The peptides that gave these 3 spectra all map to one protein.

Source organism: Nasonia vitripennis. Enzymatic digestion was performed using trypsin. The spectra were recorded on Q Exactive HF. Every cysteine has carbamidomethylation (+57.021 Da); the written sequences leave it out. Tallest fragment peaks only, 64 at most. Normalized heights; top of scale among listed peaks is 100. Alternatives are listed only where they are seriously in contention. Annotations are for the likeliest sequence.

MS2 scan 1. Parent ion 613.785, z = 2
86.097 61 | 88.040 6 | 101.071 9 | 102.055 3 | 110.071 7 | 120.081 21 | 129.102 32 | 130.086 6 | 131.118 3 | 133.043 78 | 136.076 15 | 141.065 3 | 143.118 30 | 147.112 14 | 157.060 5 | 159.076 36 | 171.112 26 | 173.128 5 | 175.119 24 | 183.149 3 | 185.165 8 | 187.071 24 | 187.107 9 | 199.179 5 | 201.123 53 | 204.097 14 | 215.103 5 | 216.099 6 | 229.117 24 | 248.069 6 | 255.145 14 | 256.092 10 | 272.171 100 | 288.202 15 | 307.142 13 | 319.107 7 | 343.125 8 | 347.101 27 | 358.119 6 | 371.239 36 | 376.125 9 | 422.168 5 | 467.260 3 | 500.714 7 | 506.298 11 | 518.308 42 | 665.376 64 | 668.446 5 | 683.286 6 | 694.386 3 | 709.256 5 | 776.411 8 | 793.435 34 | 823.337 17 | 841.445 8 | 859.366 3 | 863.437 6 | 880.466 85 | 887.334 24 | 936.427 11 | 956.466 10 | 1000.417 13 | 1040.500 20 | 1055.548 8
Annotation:
  88.04 a1
  101.07 Q immonium
  120.08 F immonium
  133.04 C(cam) immonium
  159.08 a2
  175.12 y1
  187.07 b2
  216.10 int SQ
  248.07 int CS
  255.15 y2-17
  272.17 y2
  319.11 a3
  347.10 b3
  358.12 int CSQ-18
  371.24 y3
  376.13 int CSQ
  518.31 y4
  665.38 y5
  709.26 b6
  776.41 y6-17
  793.44 y6
  863.44 y7-17
  880.47 y7
  1040.50 y8
Plausible peptides:
1. DACSQFFVPR | very high, 99%

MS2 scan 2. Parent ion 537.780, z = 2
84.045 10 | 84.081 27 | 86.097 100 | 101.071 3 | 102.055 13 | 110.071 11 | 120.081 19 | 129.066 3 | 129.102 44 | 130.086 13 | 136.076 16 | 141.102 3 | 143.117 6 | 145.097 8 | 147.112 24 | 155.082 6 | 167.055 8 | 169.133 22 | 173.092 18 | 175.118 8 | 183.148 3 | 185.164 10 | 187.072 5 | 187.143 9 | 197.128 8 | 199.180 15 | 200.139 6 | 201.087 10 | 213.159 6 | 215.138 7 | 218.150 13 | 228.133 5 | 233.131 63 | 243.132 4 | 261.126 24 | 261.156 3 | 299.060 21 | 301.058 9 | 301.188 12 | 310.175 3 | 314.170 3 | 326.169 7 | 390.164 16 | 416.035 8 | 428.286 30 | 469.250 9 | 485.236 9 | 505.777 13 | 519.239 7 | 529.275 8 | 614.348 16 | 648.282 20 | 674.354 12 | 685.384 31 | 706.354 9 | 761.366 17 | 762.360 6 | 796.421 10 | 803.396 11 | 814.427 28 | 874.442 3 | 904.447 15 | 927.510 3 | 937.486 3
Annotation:
  84.05 E-18 immonium
  84.08 K-17 immonium
  86.10 L/I immonium
  101.07 int AG-28
  102.06 E immonium
  129.07 int AG
  129.10 y1-18
  130.09 y1-17
  147.11 y1
  173.09 int EA-28
  187.07 int GE
  197.13 b2-64
  200.14 y2-18
  201.09 int EA
  215.14 int LE-28
  218.15 y2
  233.13 a2
  243.13 int LE
  261.13 b2
  314.17 int LEA
  326.17 b3-64
  390.16 b3
  428.29 y4
  505.78 precursor-64^2
  614.35 y6
  685.38 y7
  796.42 y8-18
  814.43 y8
  927.51 y9
Plausible peptides:
1. M[+15.9949]LEAGEPIAK | very high, 99%

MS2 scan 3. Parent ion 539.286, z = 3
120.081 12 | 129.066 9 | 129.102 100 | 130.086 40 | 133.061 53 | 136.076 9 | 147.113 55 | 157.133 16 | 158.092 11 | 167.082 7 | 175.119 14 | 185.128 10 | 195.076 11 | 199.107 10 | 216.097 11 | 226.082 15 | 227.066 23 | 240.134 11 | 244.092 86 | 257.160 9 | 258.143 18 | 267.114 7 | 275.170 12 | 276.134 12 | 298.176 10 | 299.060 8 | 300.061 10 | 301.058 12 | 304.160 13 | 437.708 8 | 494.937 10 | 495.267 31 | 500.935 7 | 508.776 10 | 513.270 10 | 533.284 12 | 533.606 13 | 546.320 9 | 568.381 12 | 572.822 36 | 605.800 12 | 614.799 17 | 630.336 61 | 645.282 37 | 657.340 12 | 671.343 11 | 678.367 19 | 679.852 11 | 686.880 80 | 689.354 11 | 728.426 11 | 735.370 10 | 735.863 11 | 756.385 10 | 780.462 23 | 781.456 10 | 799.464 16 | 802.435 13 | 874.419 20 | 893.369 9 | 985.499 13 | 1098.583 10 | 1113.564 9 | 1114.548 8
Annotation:
  129.10 y1-18
  130.09 y1-17
  147.11 y1
  216.10 a2
  226.08 b2-18
  227.07 b2-17
  244.09 b2
  257.16 y2-18
  258.14 y2-17
  275.17 y2
  508.78 y9^2
  533.28 precursor-18^3
  533.61 precursor-17^3
  546.32 y5
  572.82 y10^2
  614.80 b11^2
  630.34 y11^2
  671.34 b12^2
  678.37 y12-17^2
  686.88 y12^2
  735.37 b13^2
Plausible peptides:
1. DQIDKNRAEASLQK | very high, 99%

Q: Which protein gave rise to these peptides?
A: SUMO-activating enzyme subunit 1 (100123459, A0A7M7LJV1).

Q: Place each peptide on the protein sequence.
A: DACSQFFVPR (74-83), DQIDKNRAEASLQK (84-97), MLEAGEPIAK (185-194).

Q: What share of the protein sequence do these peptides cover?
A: 10% coverage, from 34 of 330 residues.